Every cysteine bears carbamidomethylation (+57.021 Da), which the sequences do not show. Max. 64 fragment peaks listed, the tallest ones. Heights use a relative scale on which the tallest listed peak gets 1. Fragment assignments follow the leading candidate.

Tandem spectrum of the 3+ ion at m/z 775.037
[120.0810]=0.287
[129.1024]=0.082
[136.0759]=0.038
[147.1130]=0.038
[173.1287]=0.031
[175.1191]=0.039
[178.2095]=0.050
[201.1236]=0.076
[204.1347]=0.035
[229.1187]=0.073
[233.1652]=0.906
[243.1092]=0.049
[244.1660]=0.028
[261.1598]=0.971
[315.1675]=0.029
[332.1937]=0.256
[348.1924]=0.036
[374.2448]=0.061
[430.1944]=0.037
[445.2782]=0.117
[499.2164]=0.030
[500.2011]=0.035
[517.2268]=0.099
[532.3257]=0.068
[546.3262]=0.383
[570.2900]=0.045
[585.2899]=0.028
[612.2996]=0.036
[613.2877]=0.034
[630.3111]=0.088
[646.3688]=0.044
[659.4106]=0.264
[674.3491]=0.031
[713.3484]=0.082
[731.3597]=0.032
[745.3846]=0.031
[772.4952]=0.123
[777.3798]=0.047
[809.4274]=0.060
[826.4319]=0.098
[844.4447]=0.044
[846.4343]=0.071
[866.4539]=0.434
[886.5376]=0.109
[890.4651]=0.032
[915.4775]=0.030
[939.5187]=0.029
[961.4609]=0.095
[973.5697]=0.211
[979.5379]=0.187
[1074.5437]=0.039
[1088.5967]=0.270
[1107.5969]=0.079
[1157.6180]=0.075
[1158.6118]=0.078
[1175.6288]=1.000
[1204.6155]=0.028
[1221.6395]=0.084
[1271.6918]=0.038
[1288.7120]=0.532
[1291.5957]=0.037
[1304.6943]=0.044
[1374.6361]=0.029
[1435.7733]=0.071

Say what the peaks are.
147.1130 (y1 +K), 204.1347 (y2 +G), 261.1598 (y3 +G), 332.1937 (y4 +A), 445.2782 (y5 +I), 546.3262 (y6 +T), 659.4106 (y7 +I), 772.4952 (y8 +L), 886.5376 (y9 +N), 973.5697 (y10 +S), 1088.5967 (y11 +D), 129.1024 (y1-H2O), 315.1675 (y4-NH3), 1157.6180 (y12-H3PO4), 374.2448 (IFI internal), 430.1944 (DSNL internal), 120.0810 (imm(F)), 1158.6118 (y12-H3PO4 isotope)

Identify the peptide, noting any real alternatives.
S[+79.9663]RNEKIFIS[+79.9663]DSNLITIAGGK
P(correct): 98%

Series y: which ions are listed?
y1, y2, y3, y4, y5, y6, y7, y8, y9, y10 and y11.